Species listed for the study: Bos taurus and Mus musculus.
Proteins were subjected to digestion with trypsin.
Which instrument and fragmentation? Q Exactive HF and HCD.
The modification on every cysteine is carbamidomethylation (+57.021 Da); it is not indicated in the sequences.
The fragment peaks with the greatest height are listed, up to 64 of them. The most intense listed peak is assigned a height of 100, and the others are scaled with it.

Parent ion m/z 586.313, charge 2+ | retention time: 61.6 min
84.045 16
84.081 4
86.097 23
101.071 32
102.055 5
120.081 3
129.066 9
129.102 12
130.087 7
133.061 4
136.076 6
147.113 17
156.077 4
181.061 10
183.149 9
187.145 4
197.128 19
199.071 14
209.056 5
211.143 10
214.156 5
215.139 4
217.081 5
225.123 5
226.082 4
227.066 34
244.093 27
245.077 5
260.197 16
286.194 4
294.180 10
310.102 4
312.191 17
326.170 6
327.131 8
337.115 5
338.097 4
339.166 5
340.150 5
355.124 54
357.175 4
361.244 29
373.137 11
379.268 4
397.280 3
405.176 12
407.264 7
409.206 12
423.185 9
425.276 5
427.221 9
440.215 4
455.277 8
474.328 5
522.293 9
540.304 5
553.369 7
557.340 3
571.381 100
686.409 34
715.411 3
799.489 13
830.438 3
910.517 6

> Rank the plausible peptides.
1. EDQIDPLTLK, 0.99

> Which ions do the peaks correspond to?
mz,ion
571.38,y5
355.12,b3-H2O
227.07,b2-H2O
686.41,y6
101.07,imm(Q)
361.24,y3
244.09,internal DQ
86.10,imm(L/I)
197.13,internal LT-H2O
147.11,y1
312.19,internal PLT
84.05,imm(E-H2O)
260.20,y2
799.49,y7
129.10,y1-H2O
373.14,b3
294.18,internal PLT-H2O
211.14,internal PL
427.22,internal DPLT
183.15,internal PL-CO
455.28,y8-H2O^2
553.37,y5-H2O
130.09,y1-NH3
326.17,internal IDP
910.52,y8-NH3
474.33,y4
425.28,internal PLTL
245.08,b2
217.08,a2
102.06,a1
357.18,internal DQI
286.19,y5^2
187.15,internal LT-CO
84.08,imm(K-NH3)
215.14,internal LT

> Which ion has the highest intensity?
What appears at m/z 571.381 is y5, namely the last 5 residues (PLTLK), charge 1+.